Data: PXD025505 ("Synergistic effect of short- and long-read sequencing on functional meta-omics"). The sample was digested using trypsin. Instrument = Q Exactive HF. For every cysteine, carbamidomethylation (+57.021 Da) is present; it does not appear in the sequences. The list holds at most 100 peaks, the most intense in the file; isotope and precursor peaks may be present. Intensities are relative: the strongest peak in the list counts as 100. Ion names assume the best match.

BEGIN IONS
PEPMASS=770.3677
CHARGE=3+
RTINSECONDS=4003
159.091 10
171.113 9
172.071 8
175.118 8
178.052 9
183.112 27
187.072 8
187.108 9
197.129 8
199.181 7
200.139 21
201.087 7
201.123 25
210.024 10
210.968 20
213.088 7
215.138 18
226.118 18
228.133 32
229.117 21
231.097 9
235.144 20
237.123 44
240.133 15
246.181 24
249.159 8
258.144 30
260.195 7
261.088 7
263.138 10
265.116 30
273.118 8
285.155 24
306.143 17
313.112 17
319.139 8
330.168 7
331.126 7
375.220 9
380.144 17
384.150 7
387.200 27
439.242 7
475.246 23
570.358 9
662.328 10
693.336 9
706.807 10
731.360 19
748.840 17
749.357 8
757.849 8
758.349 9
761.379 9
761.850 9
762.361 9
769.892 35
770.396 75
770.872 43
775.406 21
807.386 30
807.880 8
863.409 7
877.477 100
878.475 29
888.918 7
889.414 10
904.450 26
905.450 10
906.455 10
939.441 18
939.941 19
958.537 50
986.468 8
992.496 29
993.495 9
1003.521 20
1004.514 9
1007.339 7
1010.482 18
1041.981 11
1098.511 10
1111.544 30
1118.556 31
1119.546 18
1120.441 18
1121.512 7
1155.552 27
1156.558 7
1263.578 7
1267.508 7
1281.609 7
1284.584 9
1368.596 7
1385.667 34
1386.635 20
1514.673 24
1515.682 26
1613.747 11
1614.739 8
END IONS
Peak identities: y2 +VK = 246.181, y3 +E = 375.220, y7 = 877.477, y7(2+) = 439.242, y8 +D = 992.496, y9 +Y = 1155.552, y10 +E = 1284.584, y11 +T = 1385.667, y11(2+) = 693.336, y12 +E = 1514.673, y12(2+) = 757.849, y13 +V = 1613.747, y13(2+) = 807.386, y14(2+) +Y = 888.918, y15(2+) +T = 939.441, y18(2+) +NGF = 1098.511, b2 +IN = 228.133, b3 +G = 285.155, y12-18(2+) = 748.840, a2 = 200.139, int. GFT = 306.143, int. NGF = 319.139, int. VET = 330.168, y12(2+) 13C = 758.349, y7 13C = 878.475, y14(2+) 13C = 889.414, y15(2+) 13C = 939.941, y8 13C = 993.495, y9 13C = 1156.558, y12 13C = 1515.682, y13 13C = 1614.739
Top hit: INGFTYVETEYDPYKNEVK
Confidence in the match: very high
Monoisotopic mass: 2308.0899 Da
Share of listed intensity explained: 35%
Backbone bonds with an ion: 14 of 18
Order not shown by the fragments: P13-N16, V18-K19